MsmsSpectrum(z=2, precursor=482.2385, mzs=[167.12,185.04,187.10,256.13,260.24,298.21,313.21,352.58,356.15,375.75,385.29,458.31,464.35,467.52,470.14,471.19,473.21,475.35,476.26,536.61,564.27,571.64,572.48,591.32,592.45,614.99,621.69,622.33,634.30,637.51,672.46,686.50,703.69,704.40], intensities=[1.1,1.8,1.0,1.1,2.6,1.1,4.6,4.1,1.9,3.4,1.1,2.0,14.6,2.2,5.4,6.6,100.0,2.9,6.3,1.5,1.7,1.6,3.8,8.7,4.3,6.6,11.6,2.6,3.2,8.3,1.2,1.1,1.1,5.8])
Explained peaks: 260.24 is b2; 313.21 is y3; 458.31 is y4-H2O; 470.14 is b4-H2O; 471.19 is b4-NH3; 473.21 is precursor-H2O++; 476.26 is y4; 591.32 is y5; 592.45 is y5 iso1; 634.30 is b5-NH3; 704.40 is y6
Peptide call: QMLDYGTK(+8) (almost certain)
Modifications: a heavy SILAC label on K8
Precursor error: +0.2 ppm
Share of listed intensity explained: 66%
Backbone bonds with an ion: 4 of 7
Source protein: Succinate--CoA ligase [ADP-forming] subunit alpha (sucD, P66866)
Position in protein: 27-34
Protein's organism: Staphylococcus aureus
Neutral mass: 962.462 Da

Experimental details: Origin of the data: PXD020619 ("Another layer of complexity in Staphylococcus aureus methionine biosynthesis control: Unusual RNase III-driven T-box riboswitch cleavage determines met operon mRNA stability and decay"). The sample was taken from Staphylococcus aureus subsp. aureus str. Newman. The proteins were cleaved with trypsin. Fragment tolerance: 0.5 m/z.